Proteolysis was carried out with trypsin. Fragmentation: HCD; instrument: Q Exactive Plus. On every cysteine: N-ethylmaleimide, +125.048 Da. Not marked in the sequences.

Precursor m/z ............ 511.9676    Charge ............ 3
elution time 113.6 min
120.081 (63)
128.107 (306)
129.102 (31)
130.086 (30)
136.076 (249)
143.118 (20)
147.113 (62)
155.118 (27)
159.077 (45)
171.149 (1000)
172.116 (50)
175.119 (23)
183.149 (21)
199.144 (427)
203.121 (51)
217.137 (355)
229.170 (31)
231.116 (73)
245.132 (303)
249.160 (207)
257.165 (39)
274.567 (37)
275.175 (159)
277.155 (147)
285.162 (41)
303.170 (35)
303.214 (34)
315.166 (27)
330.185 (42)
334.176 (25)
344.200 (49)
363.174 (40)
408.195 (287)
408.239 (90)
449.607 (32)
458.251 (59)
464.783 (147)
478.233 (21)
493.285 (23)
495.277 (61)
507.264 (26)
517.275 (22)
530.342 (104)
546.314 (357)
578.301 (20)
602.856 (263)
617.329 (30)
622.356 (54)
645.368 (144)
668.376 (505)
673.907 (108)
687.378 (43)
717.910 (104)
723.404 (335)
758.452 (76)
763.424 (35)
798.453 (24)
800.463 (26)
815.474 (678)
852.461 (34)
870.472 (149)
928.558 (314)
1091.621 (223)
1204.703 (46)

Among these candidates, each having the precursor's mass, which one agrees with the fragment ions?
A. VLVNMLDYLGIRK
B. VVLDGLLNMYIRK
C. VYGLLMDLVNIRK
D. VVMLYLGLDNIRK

D, peptide VVMLYLGLDNIRK.

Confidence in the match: 99%
Identified fragments: 147.113 y1, 303.214 y2, 530.342 y4, 645.368 y5, 758.452 y6, 815.474 y7, 408.239 y7(2+), 928.558 y8, 464.783 y8(2+), 1091.621 y9, 546.314 y9(2+), 1204.703 y10, 602.856 y10(2+), 668.376 y11(2+), 717.910 y12(2+), 199.144 b2, 330.185 b3, 129.102 y1-H2O, 130.086 y1-NH3, 798.453 y7-NH3, 171.149 a2, 203.121 int. VM-CO, 217.137 int. ML-CO, 231.116 int. VM, 245.132 int. ML, 249.160 int. LY-CO, 277.155 int. LY, 334.176 int. YLG, 344.200 int. VML, 408.195 int. MLY, 507.264 int. VMLY, 136.076 immonium Y